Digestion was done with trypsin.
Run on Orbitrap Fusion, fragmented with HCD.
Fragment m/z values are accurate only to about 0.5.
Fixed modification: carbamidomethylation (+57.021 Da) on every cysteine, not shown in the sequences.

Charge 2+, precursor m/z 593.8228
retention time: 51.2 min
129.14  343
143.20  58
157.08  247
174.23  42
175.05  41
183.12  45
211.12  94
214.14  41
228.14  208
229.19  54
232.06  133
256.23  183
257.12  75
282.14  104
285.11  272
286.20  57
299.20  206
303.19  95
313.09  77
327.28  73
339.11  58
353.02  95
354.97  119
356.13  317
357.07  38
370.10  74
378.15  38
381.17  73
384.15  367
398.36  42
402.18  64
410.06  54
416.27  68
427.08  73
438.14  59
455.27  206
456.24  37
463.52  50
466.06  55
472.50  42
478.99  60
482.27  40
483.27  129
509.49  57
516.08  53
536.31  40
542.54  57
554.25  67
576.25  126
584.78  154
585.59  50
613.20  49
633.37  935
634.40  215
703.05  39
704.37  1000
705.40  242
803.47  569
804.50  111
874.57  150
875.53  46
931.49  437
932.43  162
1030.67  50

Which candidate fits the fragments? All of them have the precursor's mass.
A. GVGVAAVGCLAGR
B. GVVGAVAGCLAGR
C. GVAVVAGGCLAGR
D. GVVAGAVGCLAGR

Best fit: B
Looking at matched b and y ions, we get 18 for A, 22 for B, 13 for C and 18 for D.

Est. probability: 99%
Annotated peaks: 129.14 a2; 157.08 b2; 214.14 y2-H2O; 228.14 a3; 232.06 y2; 256.23 b3; 285.11 a4 or y3-H2O; 303.19 y3; 313.09 b4; 353.02 y7^2; 384.15 b5; 402.18 y8^2; 416.27 y4; 455.27 a6; 483.27 b6; 536.31 b7-H2O; 554.25 b7; 576.25 y5; 584.78 parent-H2O^2; 633.37 y6; 634.40 y6 M+1; 704.37 y7; 705.40 y7 M+1; 803.47 y8; 804.50 y8 M+1; 874.57 y9; 875.53 y9 M+1; 931.49 y10; 932.43 y10 M+1; 1030.67 y11